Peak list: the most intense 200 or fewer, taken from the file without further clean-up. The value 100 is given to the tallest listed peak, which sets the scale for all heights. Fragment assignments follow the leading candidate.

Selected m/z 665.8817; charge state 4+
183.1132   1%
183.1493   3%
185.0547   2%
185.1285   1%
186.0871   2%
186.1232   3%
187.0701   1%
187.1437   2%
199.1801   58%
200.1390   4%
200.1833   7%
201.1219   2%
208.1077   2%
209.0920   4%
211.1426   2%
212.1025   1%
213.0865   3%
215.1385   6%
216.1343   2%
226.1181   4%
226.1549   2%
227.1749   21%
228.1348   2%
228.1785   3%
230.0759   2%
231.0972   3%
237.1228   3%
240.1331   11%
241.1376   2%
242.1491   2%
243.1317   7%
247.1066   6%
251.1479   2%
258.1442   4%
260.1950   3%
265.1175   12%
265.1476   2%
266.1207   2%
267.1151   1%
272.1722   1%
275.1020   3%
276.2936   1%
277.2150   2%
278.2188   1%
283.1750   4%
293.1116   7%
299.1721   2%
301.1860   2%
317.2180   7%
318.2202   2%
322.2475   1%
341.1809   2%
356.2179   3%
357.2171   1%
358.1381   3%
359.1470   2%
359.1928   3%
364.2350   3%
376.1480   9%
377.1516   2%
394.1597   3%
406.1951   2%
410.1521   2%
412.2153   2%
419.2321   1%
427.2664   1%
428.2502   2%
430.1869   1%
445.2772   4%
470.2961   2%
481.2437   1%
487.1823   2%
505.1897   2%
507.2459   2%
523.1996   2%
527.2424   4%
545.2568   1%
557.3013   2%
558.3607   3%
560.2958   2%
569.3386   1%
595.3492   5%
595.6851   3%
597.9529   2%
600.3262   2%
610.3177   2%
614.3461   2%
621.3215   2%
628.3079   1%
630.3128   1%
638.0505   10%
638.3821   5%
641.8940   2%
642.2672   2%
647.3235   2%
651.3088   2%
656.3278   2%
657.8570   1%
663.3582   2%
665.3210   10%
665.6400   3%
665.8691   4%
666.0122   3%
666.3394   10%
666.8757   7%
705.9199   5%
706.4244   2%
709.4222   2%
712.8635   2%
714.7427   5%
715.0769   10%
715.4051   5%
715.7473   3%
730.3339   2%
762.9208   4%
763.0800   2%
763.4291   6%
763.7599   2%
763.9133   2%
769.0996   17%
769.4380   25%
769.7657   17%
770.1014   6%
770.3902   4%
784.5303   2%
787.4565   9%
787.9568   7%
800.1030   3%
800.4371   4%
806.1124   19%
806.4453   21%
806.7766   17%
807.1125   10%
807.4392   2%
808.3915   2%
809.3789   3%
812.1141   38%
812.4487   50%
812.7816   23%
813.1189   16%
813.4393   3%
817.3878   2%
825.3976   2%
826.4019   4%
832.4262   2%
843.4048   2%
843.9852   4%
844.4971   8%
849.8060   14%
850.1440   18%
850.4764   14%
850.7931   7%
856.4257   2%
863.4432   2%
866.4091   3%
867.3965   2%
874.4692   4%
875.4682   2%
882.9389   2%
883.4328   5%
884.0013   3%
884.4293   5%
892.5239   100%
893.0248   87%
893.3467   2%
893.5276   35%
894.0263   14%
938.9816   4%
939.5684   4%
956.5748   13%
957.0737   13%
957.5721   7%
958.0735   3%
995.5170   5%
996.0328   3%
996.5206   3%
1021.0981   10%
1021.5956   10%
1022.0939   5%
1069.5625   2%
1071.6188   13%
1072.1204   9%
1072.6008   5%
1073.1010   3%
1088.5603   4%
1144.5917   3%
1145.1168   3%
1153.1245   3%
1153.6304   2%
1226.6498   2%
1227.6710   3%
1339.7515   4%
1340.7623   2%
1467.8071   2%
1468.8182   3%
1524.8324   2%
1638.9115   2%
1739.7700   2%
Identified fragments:
y15++ 892.5239
y15++ 13C 893.0248
a2 199.1801
y20+++ 13C 812.4487
y20+++ 812.1141
y15++ 13C2 893.5276
y19+++ 13C 769.4380
y20+++ 13C2 812.7816
b2 227.1749
y21+++ 13C 850.1440
y19+++ 13C2 769.7657
y19+++ 769.0996
y20+++ 13C3 813.1189
y15++ 13C3 894.0263
y21+++ 13C2 850.4764
y21+++ 849.8060
y18++ 1071.6188
y16++ 13C 957.0737
y16++ 956.5748
internal-YT 265.1175
internal-EK-H2O 240.1331
y18+++ 13C 715.0769
y17++ 13C 1021.5956
y16+++ 638.0505
y17++ 1021.0981
internal-EYT-H2O 376.1480
y13++ 787.4565
y18++ 13C 1072.1204
y3 317.2180
y13++ 13C 787.9568
internal-EY 293.1116
internal-LE 243.1317
y16++ 13C2 957.5721
a2 13C 200.1833
internal-LE-CO 215.1385
internal-YT-H2O 247.1066
y19+++ 13C3 770.1014
y18+++ 714.7427
y16+++ 13C 638.3821
y15+++ 595.3492
y17++ 13C2 1022.0939
b16++ 995.5170
y12++ 705.9199
y18+++ 13C2 715.4051
internal-EK 258.1442
internal-NL-CO 200.1390
y14++ 843.9852
y4 445.2772
b15++ 938.9816
internal-EYT 394.1597
y5 558.3607
internal-TEK 359.1928
internal-PL-CO 183.1493
b3 356.2179
y15+++ 13C 595.6851
y15-NH3++ 884.0013
y2 260.1950
internal-TE-H2O 213.0865
y19++ 1153.1245
internal-EY-H2O 275.1020
y16++ 13C3 958.0735
b2 13C 228.1785
internal-YT-CO 237.1228
internal-TE 231.0972
internal-EYTE 523.1996
y11++ 641.8940
internal-PL 211.1426
y19++ 13C 1153.6304
internal-EYT-H2O 13C 377.1516
internal-TEK-H2O 341.1809
internal-NL 228.1348
internal-LQG 299.1721
internal-QG 186.0871
internal-LEY 406.1951
internal-LQ 242.1491
y7 784.5303
y12++ 13C 706.4244
internal-KP 226.1549
y3 13C 318.2202
internal-EK-H2O 13C 241.1376
internal-YT 13C 266.1207
internal-LEYT 507.2459
y4-NH3 428.2502
y4-H2O 427.2664
Hits: {"LLEYTEKPLYQNLRDILLQGLK": "99%"}
Molecular formula: C123H202N30O35; Monoisotopic mass: 2659.4949 Da; Precursor error: +1.1 ppm; Share of listed intensity explained: 71%; Bonds covered: 17 of 21; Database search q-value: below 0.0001; Organism: Mus musculus; Order not shown by the fragments: N12-D15, L21-K22

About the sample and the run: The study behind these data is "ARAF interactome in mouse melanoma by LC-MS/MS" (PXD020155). Biological source: Mus musculus. Digested with trypsin. Peptides were fragmented with HCD and the spectra were recorded on Q Exactive HF-X.